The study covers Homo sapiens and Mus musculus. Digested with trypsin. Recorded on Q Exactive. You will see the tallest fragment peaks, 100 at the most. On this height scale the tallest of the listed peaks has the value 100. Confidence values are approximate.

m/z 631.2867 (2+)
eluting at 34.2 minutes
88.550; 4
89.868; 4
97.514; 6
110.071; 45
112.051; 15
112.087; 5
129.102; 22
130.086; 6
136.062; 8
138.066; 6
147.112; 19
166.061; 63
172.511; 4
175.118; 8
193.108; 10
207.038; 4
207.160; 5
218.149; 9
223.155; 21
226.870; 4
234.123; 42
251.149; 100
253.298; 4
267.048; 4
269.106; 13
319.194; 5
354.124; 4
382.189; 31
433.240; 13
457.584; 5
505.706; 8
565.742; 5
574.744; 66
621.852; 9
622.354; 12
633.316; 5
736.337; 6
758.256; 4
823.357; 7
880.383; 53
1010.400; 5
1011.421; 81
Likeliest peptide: IHMGSCAENTAK
Estimated probability: 0.99
Formula: C50H84N16O18S2
Theoretical neutral mass: 1260.5591 Da
Bond coverage: 9 of 11
Protein: Acetyl-CoA acetyltransferase, mitochondrial (ACAT1, P24752)
Position in protein: 191-202
Precursor neutral mass: 1260.559 Da
Stretches of unproven order: S5-C6, A7-E8
Interpreted peaks: [(110.071, "imm H"), (129.102, "y1-18"), (130.086, "y1-17"), (147.112, "y1"), (218.149, "y2"), (223.155, "a2"), (251.149, "b2"), (269.106, "internal-HM"), (319.194, "y3"), (382.189, "b3"), (433.240, "y4"), (565.742, "y11-18^2"), (574.744, "y11^2"), (633.316, "y6"), (823.357, "y8"), (880.383, "y9"), (1011.421, "y10")]